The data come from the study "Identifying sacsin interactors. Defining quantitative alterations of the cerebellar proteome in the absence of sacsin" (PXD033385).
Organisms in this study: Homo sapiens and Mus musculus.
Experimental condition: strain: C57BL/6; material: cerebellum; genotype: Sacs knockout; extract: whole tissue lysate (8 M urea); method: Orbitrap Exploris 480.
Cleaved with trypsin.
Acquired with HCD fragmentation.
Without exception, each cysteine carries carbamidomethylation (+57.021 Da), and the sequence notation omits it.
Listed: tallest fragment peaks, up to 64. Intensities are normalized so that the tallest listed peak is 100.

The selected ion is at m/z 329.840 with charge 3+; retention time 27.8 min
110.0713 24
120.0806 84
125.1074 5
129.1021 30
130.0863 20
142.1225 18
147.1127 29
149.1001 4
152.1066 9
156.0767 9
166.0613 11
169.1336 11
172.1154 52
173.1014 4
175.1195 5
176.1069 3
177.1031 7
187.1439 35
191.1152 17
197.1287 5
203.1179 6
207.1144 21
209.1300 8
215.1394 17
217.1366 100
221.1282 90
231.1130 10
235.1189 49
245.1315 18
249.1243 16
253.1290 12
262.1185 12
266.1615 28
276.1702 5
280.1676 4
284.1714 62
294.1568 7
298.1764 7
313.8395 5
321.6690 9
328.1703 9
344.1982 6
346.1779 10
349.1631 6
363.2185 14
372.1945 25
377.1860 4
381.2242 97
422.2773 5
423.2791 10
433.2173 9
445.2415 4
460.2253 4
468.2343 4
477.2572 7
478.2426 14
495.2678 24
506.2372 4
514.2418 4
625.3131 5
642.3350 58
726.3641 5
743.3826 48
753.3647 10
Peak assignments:
110.0713 → imm(H)
120.0806 → imm(F)
129.1021 → y1-H2O
130.0863 → y1-NH3
147.1127 → y1
187.1439 → int. LT-CO
191.1152 → y3^2
197.1287 → int. LT-H2O
215.1394 → int. LT
217.1366 → a2
221.1282 → int. TF-CO
231.1130 → int. TF-H2O
235.1189 → int. PH
245.1315 → b2
249.1243 → int. TF
262.1185 → int. FN
266.1615 → y2-H2O
284.1714 → y2
321.6690 → y5^2
328.1703 → b3-H2O
346.1779 → b3
349.1631 → int. NPH
372.1945 → y6^2
381.2242 → y3
477.2572 → y4-H2O
478.2426 → y4-NH3
495.2678 → y4
625.3131 → y5-NH3
642.3350 → y5
743.3826 → y6
Ranking:
1) MLTFNPHK (99%)
Elemental formula: C45H70N12O11S | Calculated mass: 986.5008 Da | Intensity explained: 76% | Bonds covered: 6 of 7 | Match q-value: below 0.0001 | Residues the ladder does not order: M1-L2